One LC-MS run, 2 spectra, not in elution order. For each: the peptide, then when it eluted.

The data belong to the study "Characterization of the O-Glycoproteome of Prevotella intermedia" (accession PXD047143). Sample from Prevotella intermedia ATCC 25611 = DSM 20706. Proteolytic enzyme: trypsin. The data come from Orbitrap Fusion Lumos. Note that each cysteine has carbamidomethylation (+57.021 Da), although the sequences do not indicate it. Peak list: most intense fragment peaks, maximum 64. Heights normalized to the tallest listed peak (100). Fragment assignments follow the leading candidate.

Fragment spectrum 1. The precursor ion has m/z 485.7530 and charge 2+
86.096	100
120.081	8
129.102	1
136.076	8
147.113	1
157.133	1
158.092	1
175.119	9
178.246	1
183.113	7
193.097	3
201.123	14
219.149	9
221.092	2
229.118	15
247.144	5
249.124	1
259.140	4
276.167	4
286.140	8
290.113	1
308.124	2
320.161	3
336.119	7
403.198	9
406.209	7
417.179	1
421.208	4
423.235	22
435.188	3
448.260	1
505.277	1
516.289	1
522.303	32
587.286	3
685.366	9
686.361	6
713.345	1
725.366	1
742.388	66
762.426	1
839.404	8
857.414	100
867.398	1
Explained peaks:
m/z 175.119: y1 +R
m/z 276.167: y2 +T
m/z 423.235: y3 +F
m/z 522.303: y4 +V
m/z 685.366: y5 +Y
m/z 742.388: y6 +G
m/z 857.414: y7 +D
m/z 229.118: b2 +ID
m/z 286.140: b3 +G
m/z 158.092: y1-17
m/z 259.140: y2-17
m/z 406.209: y3-17
m/z 505.277: y4-17
m/z 725.366: y6-17
m/z 839.404: y7-18
m/z 201.123: a2
m/z 193.097: GY-28 internal
m/z 219.149: VF-28 internal
m/z 221.092: GY internal
m/z 247.144: VF internal
m/z 249.124: FT internal
m/z 320.161: GYV internal
m/z 336.119: DGY internal
m/z 435.188: DGYV internal
m/z 86.096: imm. L/I
m/z 120.081: imm. F
m/z 136.076: imm. Y
Candidate: IDGYVFTR
ID confidence: 99%
RT: 35.3 min

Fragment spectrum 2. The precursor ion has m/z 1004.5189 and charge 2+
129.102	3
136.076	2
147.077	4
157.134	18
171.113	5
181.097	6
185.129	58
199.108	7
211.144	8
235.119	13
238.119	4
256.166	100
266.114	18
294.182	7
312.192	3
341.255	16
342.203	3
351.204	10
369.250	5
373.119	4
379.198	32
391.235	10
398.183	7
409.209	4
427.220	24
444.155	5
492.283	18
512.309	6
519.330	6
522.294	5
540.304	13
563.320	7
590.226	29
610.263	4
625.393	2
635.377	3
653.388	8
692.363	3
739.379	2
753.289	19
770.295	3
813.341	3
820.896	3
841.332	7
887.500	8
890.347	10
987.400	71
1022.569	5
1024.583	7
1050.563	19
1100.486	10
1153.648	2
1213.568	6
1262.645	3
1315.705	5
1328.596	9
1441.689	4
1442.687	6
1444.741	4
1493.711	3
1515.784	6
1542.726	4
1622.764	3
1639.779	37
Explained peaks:
m/z 147.077: y1 +Q
m/z 590.226: y5
m/z 753.289: y6 +Y
m/z 890.347: y7 +H
m/z 987.400: y8 +P
m/z 1100.486: y9 +I
m/z 1213.568: y10 +I
m/z 1328.596: y11 +D
m/z 1441.689: y12 +I
m/z 1542.726: y13 +T
m/z 1639.779: y14 +P
m/z 185.129: b2 +IA
m/z 256.166: b3 +A
m/z 369.250: b4 +I
m/z 1622.764: y14-17
m/z 157.134: a2
m/z 341.255: a4
m/z 171.113: PT-28 internal
m/z 181.097: PT-18 internal
m/z 199.108: PT internal
m/z 211.144: IP internal
m/z 235.119: PH internal
m/z 294.182: IPT-18 internal
m/z 312.192: IPT internal
m/z 342.203: IDI internal
m/z 373.119: PDC internal
m/z 398.183: PHY internal
m/z 427.220: PTID internal
m/z 444.155: PDCA internal
m/z 540.304: PTIDI internal
m/z 610.263: PHYPD internal
m/z 653.388: PTIDII internal
m/z 770.295: PHYPDC internal
m/z 136.076: imm. Y
m/z 1442.687: y12 M+1
Candidate: IAAIPTIDIIPHYPDCAQ
ID confidence: 99%
RT: 51.3 min